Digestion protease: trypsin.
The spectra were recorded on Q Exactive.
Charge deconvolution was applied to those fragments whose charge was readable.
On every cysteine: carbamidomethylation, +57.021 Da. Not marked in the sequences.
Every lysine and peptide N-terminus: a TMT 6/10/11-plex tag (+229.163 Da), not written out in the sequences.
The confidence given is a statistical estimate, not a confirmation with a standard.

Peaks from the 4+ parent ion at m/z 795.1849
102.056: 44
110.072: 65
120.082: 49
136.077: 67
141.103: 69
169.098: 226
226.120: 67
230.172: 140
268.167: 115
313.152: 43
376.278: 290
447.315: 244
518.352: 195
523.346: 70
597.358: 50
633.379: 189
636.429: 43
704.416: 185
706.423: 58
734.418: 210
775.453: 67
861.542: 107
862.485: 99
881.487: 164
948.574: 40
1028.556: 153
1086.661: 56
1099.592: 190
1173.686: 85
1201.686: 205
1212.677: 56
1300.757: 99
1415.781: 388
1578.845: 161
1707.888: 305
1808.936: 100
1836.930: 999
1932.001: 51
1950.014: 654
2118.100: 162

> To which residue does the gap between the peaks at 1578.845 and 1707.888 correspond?
Gap of 129.043 observed, consistent with residue mass 129.043 for glutamate (E).

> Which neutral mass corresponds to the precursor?
Evaluating 4 × (m/z − 1.00728) gives 3176.710 Da.

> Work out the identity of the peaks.
376.28	y1
447.32	y2
518.35	y3
633.38	y4
704.42	y5
775.45	y6
862.49	y7
1086.66	b6
1201.69	b7
1300.76	b8
1415.78	b9
1578.85	b10
1707.89	b11
1836.93	b12
1950.01	b13
2118.10	b15
1932.00	b13-H2O
1173.69	a7
1808.94	a12
141.10	internal PA-CO
169.10	internal PA
268.17	internal PAV
102.06	immonium E
136.08	immonium Y
230.17	whole tag

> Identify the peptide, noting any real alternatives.
- DAAEKIDVDYEELPAVVSAADAAK (99%)

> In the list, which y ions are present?
y1, y2, y3, y4, y5, y6 and y7.